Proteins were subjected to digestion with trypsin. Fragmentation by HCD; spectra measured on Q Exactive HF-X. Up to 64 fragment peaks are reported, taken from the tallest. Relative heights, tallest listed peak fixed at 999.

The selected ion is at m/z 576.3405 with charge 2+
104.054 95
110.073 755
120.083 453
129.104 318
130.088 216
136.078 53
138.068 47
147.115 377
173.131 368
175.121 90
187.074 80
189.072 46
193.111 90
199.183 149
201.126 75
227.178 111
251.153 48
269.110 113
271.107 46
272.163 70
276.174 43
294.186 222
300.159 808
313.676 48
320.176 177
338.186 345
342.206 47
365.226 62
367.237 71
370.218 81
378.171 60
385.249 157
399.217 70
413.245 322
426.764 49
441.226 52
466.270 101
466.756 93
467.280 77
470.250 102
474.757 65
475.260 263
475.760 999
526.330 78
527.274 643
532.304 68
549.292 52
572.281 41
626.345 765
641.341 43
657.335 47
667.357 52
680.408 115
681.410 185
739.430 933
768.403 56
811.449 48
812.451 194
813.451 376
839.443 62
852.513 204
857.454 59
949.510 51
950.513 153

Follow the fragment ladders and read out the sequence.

Precursor at m/z 576.3405 and 2+, hence neutral mass 1150.666 Da.

y series, C-terminal end first, starting from the mass of water plus a proton (19.018):
y1 175.121: +156.103 = R
y3 399.217: +224.096 = a gap that could be H + S
y4 470.250: +71.033 = A
y5 527.274: +57.024 = G
y6 626.345: +99.071 = V
y7 739.430: +113.085 = L/I
y8 852.513: +113.083 = L/I
Interval from the last y ion to the full peptide (MH+): 299.16 = a gap that could be L/I + W

b series, N-terminal residue first, counted from a proton (1.007):
b? 187.074: +186.067 = a gap that could be W, or A + D, or E + G
b? 300.159: +113.085 = L/I
b? 413.245: +113.086 = L/I
b? 526.330: +113.085 = L/I

These steps get as far as [186.067 Da]LLLVGA[224.096 Da]R, leaving the gaps open. L is written for L/I.

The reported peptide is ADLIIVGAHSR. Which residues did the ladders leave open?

186.067 Da is AD, whose residues add up to 186.064.
224.096 Da is HS, whose residues add up to 224.091.
Total: 1150.646 Da calculated, 1150.666 Da from the precursor.

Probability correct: 99%
Marked peaks: 175.121 (y1), 399.217 (y3), 470.250 (y4), 527.274 (y5), 626.345 (y6), 313.676 (y6 2+), 739.430 (y7), 370.218 (y7 2+), 852.513 (y8), 426.764 (y8 2+), 187.074 (b2), 300.159 (b3), 413.245 (b4), 526.330 (b5), 532.304 (y10-NH3 2+), 272.163 (a3), 385.249 (a4), 199.183 (int LI-CO), 227.178 (int LI), 342.206 (int DLI), 110.073 (imm H)